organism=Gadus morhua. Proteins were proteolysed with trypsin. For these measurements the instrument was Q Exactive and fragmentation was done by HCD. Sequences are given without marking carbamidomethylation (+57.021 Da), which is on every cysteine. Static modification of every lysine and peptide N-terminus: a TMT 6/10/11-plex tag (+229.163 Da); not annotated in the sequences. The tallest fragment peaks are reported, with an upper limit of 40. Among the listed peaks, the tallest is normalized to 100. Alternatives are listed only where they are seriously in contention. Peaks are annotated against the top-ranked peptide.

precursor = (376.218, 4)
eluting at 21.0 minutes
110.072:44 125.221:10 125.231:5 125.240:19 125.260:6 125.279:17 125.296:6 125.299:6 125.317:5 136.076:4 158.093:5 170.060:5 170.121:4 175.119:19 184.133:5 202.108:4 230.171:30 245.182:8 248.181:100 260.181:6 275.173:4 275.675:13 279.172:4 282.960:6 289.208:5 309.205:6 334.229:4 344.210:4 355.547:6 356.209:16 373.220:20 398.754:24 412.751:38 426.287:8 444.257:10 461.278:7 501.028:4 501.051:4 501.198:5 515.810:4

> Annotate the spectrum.
y1 +R at 175.119, y3 +PT at 373.220, y4 +A at 444.257, b3^2+ +GRN at 279.172, b5^2+ +PG at 356.209, b6^2+ +L at 412.751, b7^2+ +P at 461.278, y1-NH3 at 158.093, imm. H at 110.072, cleaved tag at 230.171

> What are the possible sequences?
GRNPGLPHAPTR
Posterior probability: 0.99

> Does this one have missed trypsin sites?
1, after R2.

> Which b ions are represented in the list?
b3, b5, b6 and b7.

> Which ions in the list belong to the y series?
y1, y3 and y4.